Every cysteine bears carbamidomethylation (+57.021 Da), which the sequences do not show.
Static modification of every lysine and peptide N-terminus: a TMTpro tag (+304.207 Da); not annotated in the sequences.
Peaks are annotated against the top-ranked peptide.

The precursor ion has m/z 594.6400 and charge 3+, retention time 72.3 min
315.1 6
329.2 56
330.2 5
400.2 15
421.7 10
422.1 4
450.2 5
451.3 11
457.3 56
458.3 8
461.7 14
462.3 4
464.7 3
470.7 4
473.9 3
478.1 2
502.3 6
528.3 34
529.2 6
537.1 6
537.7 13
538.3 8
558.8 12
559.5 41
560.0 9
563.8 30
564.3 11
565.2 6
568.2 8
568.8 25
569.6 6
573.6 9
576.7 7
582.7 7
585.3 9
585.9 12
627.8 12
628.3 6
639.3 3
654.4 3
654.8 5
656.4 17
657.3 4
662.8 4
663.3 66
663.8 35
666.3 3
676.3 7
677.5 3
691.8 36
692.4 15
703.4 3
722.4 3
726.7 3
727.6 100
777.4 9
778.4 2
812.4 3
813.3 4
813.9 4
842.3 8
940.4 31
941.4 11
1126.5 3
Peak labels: 329.2: y3 +PGR | 400.2: y4 +A | 457.3: y5 +G | 528.3: y6 +A | 656.4: y7 +Q | 842.3: y8 +W | 421.7: y8 2+ | 676.3: b4 | 777.4: b5 +T | 940.4: b6 +Y | 1126.5: b7 +W | 563.8: b7 2+ | 627.8: b8 2+ +Q | 663.3: b9 2+ +A | 691.8: b10 2+ +G | 727.6: b11 2+ +A | 639.3: y7-NH3 | 654.4: b9-H2O 2+ | 462.3: a3 | 458.3: y5 M+1 | 529.2: y6 M+1 | 657.3: y7 M+1 | 677.5: b4 M+1 | 778.4: b5 M+1 | 941.4: b6 M+1
Best hit: AGGWTYWQAGAPGR
Match probability: 99%
Mods: only the fixed ones
Chemical formula: C76[13C]7H117N21[15N]2O21
Matched intensity: 61%
Backbone bonds with an ion: 8 of 13

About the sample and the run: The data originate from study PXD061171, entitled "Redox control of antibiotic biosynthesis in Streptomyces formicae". Taxonomy: Streptomyces formicae. Recorded for this sample: material: whole-cell biomass; medium: SFM agar; time: 5 days growth. Cleavage enzyme: trypsin. Spectra were acquired by CID fragmentation; the instrument was Orbitrap Eclipse. Fragments were measured at unit resolution, so match them within 0.5 m/z.